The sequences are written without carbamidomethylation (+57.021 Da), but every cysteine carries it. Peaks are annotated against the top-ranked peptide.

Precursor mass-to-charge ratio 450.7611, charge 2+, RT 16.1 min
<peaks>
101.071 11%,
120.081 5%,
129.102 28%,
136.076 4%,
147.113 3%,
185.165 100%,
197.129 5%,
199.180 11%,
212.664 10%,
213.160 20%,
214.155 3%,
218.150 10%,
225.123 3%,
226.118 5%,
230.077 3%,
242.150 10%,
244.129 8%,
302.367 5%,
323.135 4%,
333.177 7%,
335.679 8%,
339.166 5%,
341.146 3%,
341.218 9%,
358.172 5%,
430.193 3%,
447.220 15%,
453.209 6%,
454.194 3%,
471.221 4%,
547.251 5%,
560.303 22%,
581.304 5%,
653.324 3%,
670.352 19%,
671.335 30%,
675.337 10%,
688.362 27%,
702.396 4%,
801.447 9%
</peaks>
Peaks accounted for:
y2+ +KA	218.150
y3+ +D	333.177
y4+ +N	447.220
y5+ +L	560.303
y6+ +Q	688.362
y7+ +I	801.447
b2+ +VI	213.160
b3+ +Q	341.218
y4-NH3+	430.193
y6-H2O+	670.352
y6-NH3+	671.335
y6-H2O++	335.679
a2+	185.165
IQ-CO internal	214.155
ND internal	230.077
IQ internal	242.150
DK internal	244.129
NDK internal	358.172
QLND internal	471.221
immonium Q	101.071
Call: VIQLNDKA
Confidence in the match: 99%
Mods: none
Chemical formula: C39H69N11O13
Calculated mass: 899.5076 Da
Mass error: +0.0 ppm
Intensity explained: 72%
Cleavages seen: 6 of 7
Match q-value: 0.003
Cleavage: one end was not made by the enzyme

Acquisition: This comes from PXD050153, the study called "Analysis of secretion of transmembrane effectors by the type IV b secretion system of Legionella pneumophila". The sample originates from Legionella pneumophila. The enzyme used for digestion was trypsin. Acquired on Q Exactive with HCD.